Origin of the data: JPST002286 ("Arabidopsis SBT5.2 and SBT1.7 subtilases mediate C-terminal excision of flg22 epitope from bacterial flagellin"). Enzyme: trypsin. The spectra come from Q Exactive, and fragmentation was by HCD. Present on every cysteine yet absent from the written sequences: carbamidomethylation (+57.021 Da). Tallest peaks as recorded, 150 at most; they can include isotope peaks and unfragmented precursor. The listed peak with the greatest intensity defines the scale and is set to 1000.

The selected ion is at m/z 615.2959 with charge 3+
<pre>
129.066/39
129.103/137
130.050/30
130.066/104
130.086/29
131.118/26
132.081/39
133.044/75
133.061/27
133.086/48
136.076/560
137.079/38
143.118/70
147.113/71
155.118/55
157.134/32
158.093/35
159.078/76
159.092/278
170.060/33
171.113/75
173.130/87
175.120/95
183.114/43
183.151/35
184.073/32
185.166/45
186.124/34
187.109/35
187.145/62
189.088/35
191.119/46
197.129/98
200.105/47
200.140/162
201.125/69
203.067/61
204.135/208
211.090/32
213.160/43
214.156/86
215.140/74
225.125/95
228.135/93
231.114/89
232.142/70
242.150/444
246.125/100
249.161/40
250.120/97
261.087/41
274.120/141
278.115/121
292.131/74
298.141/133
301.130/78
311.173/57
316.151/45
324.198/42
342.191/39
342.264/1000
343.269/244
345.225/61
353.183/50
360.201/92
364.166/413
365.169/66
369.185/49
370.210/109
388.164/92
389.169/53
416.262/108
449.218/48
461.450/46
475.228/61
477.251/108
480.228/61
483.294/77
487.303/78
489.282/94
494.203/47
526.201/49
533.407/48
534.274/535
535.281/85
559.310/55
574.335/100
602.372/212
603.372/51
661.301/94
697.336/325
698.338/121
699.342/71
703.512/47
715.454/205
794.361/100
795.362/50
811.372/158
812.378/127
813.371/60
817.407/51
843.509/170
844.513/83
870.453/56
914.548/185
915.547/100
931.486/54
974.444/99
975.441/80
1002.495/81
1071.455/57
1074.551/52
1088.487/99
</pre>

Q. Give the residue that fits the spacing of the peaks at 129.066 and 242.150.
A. Observed difference: 113.084. Matching residue: leucine or isoleucine (L/I). Residue mass: 113.084.

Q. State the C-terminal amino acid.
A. That is lysine (K).

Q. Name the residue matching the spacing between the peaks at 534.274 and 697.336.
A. The spacing comes out at 163.062. That corresponds to tyrosine (Y), residue mass 163.063.

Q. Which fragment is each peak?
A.
y1 147.113
y2 204.135
y3 364.166
y4 477.251
y5 534.274
y6 697.336
y7 811.372
y8 974.444
y9 1088.487
b2 129.066
b3 242.150
b4 370.210
b5 483.294
b8 870.453
y1-H2O 129.103
y1-NH3 130.086
y2-H2O 186.124
y2-NH3 187.109
y9-NH3 1071.455
b4-NH3 353.183
a3 214.156
internal SWN 388.164
imm(C(cam)) 133.044
imm(Y) 136.076
imm(W) 159.092
imm(Y) M+1 137.079
y3 M+1 365.169
internal SWN M+1 389.169
y5 M+1 535.281
y6 M+1 698.338
y6 M+2 699.342
y7 M+1 812.378
y8 M+1 975.441

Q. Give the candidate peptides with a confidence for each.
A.
- GAIQLSWNYNYGLCGK (99%)